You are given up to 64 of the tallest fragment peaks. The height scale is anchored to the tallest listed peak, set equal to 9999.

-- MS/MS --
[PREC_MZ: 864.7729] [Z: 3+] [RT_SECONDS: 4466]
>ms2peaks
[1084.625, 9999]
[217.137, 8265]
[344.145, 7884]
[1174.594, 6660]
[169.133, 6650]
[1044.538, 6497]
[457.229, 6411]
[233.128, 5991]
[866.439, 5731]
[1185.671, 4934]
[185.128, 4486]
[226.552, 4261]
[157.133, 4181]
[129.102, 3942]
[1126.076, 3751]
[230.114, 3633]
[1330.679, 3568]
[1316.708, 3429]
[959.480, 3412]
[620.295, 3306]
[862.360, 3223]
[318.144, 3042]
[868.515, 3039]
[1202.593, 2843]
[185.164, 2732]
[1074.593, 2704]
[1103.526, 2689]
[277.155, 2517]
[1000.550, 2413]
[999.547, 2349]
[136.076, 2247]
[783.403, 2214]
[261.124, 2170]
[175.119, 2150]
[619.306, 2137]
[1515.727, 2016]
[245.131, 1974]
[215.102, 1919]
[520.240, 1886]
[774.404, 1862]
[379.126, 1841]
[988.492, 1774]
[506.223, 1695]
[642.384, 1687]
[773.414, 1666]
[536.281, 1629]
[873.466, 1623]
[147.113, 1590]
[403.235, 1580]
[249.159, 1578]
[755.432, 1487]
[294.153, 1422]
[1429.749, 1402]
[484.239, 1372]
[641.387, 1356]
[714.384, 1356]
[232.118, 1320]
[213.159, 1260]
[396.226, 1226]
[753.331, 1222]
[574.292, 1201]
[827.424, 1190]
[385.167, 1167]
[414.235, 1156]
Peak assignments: y1 +R at 175.119 | y3 +VE at 403.235 | y6 +EEI at 774.404 | y7 +V at 873.466 | y8 +D at 988.492 | y9 +D at 1103.526 | y10 +V at 1202.593 | y11 +K at 1330.679 | y12 +V at 1429.749 | y14 2+ +SH at 827.424 | y16 2+ +TY at 959.480 | y18 2+ +GI at 1044.538 | y19 2+ +Y at 1126.076 | y20 2+ +P at 1174.594 | b2 +IM at 245.131 | a2 at 217.137 | int. PYG at 318.144 | int. DVE at 344.145 | imm. Y at 136.076
Peptide matches:
* IMPYGITYSHVKVDDVEEIVER 99%
PTMs: none
Explained intensity: 34%
Protein match: NADH:ubiquinone oxidoreductase, NADH-binding (51 kD) subunit (Ferpe_0861, H9UBT2)
Measured neutral mass: 2591.297 Da
Order taken from the database: I1-M2, G5-I6, T7-Y8, S9-H10, E17-I19, V20-E21

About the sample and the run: The sample was obtained from Fervidobacterium pennivorans DSM 9078. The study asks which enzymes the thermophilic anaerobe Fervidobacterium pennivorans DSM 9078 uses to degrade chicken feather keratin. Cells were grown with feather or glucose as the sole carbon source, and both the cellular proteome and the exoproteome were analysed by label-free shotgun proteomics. Sample details: strain: DSM 9078; genome: CP003260. For digestion, trypsin was used. Instrument for these spectra: Orbitrap Exploris 480.